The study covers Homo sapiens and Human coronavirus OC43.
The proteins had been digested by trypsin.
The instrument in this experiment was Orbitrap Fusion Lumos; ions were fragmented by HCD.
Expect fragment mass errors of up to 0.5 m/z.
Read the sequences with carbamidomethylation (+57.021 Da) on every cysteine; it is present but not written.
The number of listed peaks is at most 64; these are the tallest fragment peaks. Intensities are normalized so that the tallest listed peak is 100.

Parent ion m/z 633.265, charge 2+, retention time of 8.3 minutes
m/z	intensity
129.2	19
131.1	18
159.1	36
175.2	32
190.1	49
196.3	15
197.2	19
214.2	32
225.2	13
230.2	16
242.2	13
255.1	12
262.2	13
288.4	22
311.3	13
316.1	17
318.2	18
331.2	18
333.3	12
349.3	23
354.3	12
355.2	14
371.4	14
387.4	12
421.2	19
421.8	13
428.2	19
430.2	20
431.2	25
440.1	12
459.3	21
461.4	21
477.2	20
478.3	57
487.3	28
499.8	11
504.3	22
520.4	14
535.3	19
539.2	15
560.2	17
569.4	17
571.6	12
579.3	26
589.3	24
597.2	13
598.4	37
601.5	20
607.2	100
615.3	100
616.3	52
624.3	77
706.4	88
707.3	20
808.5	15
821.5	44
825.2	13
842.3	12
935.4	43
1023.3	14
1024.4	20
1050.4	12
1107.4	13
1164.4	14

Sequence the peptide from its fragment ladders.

The precursor, m/z 633.265 with charge state 2+, has neutral mass 1264.515 Da.

Take water plus a proton (19.018) as the start and read the y series from the C-terminus:
y1 175.2: +156.2 = R
y2 262.2: +87.0 = S
y3 349.3: +87.1 = S
y4 478.3: +129.0 = E
y5 607.2: +128.9 = E
y6 706.4: +99.2 = V
y7 821.5: +115.1 = D
y8 935.4: +113.9 = N
y9 1050.4: +115.0 = D
y10 1107.4: +57.0 = G
y11 1164.4: +57.0 = G
Final y -> MH+: 101.1 = T

The b-ion series, read from the N-terminus, with a start of 1.007 (one proton):
b2 159.1: +158.1 = maybe A + S, or G + T; order not shown
b4 331.2: +172.1 = maybe A + T, or D + G; order not shown
b6 560.2: +229.0 = maybe D + N, or K/Q + T; order not shown

The peptide TGGDNDVEESSR is the match, with a theoretical mass of 1264.517 Da.

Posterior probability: 0.99
Fragment annotation:
- a2, 131.1
- b2, 159.1
- y1, 175.2
- y2, 262.2
- b4, 331.2
- y3, 349.3
- b5-NH3, 428.2
- y4, 478.3
- b6, 560.2
- y5-H2O, 589.3
- y5, 607.2
- parent-H2O++, 624.3
- y6, 706.4
- y6 isotope, 707.3
- y7, 821.5
- y8, 935.4
- y9, 1050.4
- y10, 1107.4
- y11, 1164.4